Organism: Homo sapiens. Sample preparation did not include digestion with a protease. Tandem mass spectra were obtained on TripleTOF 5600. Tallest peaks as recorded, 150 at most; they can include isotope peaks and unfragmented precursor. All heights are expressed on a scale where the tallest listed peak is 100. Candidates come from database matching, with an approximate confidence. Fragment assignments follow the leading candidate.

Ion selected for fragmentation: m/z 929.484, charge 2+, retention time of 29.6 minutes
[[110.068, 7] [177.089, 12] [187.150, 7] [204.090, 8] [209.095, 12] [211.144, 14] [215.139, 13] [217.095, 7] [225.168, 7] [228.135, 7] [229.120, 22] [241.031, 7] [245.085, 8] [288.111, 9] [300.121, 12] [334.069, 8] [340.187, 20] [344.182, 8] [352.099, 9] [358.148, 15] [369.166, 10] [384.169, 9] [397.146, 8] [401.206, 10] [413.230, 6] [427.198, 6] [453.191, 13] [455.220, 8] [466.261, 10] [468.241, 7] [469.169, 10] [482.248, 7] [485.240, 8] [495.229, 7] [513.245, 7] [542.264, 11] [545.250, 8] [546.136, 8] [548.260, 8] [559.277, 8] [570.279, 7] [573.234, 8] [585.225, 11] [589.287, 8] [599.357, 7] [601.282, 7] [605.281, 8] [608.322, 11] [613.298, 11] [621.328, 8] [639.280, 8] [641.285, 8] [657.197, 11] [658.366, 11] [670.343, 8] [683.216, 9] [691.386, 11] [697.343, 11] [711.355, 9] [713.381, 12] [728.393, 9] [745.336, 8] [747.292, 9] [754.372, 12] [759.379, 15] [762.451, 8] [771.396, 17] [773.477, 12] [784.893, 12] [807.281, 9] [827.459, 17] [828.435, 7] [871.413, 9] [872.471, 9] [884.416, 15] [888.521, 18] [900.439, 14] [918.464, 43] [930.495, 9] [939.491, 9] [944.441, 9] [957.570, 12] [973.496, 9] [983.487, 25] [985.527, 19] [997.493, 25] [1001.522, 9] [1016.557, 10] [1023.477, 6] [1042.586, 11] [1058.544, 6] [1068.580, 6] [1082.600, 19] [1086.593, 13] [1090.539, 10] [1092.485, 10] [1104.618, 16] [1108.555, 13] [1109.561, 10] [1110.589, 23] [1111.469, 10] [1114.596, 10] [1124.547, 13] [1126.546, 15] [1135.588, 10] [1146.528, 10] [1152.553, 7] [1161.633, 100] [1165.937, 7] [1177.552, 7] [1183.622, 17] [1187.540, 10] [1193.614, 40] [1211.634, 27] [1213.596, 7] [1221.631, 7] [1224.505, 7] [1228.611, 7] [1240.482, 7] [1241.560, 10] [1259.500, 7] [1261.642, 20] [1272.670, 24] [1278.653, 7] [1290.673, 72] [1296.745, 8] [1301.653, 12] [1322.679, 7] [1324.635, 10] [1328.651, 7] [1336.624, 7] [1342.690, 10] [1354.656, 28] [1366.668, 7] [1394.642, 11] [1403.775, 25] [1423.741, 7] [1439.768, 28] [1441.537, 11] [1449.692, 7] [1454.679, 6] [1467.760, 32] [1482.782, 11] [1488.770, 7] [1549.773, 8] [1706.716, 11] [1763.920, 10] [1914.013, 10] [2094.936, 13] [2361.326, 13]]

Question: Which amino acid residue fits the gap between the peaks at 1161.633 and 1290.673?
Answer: The difference is 129.040, which corresponds to glutamate (E), residue mass 129.043.

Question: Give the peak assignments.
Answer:
y2	177.089
b2	229.120
internal-EPL	340.187
b3	358.148
b4	455.220
y6-H2O	599.357
b6	697.343
b7	754.372
y7	773.477
b14^2+	784.893
y8	888.521
y10-H2O	1086.593
y10	1104.618
y11	1161.633
b11-NH3	1224.505
b11	1241.560
y12-H2O	1272.670
y12	1290.673
b12-H2O	1336.624
b12	1354.656
y13	1403.775
b13-H2O	1449.692
b13	1467.760
y14-H2O	1482.782

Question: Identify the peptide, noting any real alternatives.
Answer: IDEPLEGSEDRIITITG, probability 0.99

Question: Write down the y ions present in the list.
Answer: y2, y7, y8, y10, y11, y12 and y13.